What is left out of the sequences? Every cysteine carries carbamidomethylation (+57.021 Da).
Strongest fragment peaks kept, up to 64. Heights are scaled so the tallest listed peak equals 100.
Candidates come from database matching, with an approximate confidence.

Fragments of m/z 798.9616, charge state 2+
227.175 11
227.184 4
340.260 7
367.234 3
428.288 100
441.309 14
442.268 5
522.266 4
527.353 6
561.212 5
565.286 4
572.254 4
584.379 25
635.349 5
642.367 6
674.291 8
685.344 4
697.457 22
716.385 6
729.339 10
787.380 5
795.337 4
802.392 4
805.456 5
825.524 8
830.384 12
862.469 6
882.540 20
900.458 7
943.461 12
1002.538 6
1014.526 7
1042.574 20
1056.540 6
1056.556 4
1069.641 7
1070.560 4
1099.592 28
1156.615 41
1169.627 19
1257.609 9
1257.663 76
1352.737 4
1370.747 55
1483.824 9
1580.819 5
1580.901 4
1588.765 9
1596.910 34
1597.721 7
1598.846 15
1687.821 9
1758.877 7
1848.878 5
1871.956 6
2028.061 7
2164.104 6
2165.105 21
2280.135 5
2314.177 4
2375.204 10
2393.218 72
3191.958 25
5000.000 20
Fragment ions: b2 227.175, b3 340.260, LGVP internal 367.234, y4 428.288, b4 441.309, y5 527.353, y6 584.379, y7 697.457, y8 825.524, y9 882.540, b9 900.458, y10 1042.574, b11 1070.560, y11 1099.592, y12 1156.615, b12 1169.627, y13 1257.663, y14-H2O 1352.737, y14 1370.747, y15 1483.824, parent 1596.910
Peptide matches:
  ILITGGCGQLGVPLAK: 99%
Theoretical neutral mass: 1595.9069 Da
Explained intensity: 57%
Cleavages seen: 12 of 15
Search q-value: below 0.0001
Measured neutral mass: 1595.909 Da
Stretches of unproven order: P13-K16
Probably mixed in: LDHGVLAVGYGTDSGKDYWLVK/3 at m/z 798.41, with b5 522.266, b6 635.349, b8 805.456, y14 1588.765, y16 1758.877, b18 1848.878, y17 1871.956, y20 2165.105, y21 2280.135

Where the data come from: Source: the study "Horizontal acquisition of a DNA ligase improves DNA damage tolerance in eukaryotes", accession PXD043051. The biological source of the sample is Adineta vaga. The sample: material: whole animal soluble protein extract. Cleavage enzyme: trypsin. What were the spectra measured on? timsTOF Pro.